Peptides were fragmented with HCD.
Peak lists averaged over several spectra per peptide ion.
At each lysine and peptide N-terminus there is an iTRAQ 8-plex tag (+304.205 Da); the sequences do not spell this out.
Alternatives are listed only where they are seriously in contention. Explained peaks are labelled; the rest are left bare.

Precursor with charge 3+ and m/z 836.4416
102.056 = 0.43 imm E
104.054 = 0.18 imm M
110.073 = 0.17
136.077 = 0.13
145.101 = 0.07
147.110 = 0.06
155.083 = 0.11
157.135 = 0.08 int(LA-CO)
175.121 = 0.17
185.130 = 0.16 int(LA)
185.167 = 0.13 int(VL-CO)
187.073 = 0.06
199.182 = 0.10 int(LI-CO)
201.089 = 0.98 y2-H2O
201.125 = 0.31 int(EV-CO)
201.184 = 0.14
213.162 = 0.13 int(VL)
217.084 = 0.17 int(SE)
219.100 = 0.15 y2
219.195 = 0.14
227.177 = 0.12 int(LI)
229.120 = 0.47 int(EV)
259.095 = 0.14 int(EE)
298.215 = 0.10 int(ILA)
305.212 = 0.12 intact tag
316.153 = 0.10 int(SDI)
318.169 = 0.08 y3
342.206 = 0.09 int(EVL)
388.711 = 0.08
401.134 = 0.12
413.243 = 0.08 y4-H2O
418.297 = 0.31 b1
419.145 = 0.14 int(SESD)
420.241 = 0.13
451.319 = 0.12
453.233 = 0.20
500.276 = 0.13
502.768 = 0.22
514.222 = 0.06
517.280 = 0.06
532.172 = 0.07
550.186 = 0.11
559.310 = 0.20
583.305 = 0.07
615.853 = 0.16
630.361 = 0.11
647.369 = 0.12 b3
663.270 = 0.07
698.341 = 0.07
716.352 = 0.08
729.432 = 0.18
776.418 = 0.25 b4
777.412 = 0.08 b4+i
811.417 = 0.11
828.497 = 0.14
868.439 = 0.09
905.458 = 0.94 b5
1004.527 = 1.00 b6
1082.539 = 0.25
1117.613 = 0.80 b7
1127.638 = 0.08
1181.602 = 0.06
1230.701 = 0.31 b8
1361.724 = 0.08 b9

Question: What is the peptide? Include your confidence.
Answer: IDNEEVLIMSESDILAIVEA (99%)